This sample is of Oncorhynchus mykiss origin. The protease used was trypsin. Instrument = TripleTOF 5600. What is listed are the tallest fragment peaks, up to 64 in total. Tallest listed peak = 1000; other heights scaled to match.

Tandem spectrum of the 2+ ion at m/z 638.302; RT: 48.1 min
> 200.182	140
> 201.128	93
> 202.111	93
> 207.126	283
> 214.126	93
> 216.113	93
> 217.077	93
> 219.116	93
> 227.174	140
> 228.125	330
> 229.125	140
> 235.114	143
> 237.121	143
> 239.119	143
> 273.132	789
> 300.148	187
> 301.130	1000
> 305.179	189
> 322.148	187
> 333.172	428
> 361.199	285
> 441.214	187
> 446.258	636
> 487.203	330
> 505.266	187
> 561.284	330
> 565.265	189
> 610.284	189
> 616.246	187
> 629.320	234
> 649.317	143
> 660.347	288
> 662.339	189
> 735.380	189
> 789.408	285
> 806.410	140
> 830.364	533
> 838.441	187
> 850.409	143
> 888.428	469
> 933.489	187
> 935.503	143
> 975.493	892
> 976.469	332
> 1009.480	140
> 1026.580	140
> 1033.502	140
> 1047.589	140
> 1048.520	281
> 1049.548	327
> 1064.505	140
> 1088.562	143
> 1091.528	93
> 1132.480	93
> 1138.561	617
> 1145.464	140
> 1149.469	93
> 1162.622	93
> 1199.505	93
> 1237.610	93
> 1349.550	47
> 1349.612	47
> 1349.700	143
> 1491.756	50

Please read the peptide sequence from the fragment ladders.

In neutral form, the 2+ precursor at m/z 638.302 has a mass of 1274.589 Da.

Take water plus a proton (19.018) as the start and read the y series from the C-terminus:
y 333.172: +314.154 = possibly Q + W
y 446.258: +113.086 = L/I
y 561.284: +115.026 = D
y 660.347: +99.063 = V
y 789.408: +129.061 = E
y 975.493: +186.085 = W
y 1138.561: +163.068 = Y
Final y -> MH+: 137.04 = H

The b ladder begins at 1.007 (a proton) and is read from the N-terminus:
b2 301.130: +300.123 = possibly H + Y, or N + W
b3 487.203: +186.073 = W
b4 616.246: +129.043 = E

Result: HYWEVDL{314.154}, incomplete where a mass is shown. Mass does not tell L from I, so L stands for either.

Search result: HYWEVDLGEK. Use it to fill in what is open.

314.154 Da is GEK, whose residues add up to 314.159.
Peptide mass: 1274.593 Da (calculated).

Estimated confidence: near certain, 99%
Annotated peaks: 273.132 -> a(2), 301.130 -> b(2), 333.172 -> y(3), 446.258 -> y(4), 487.203 -> b(3), 561.284 -> y(5), 616.246 -> b(4), 660.347 -> y(6), 789.408 -> y(7), 975.493 -> y(8), 1138.561 -> y(9)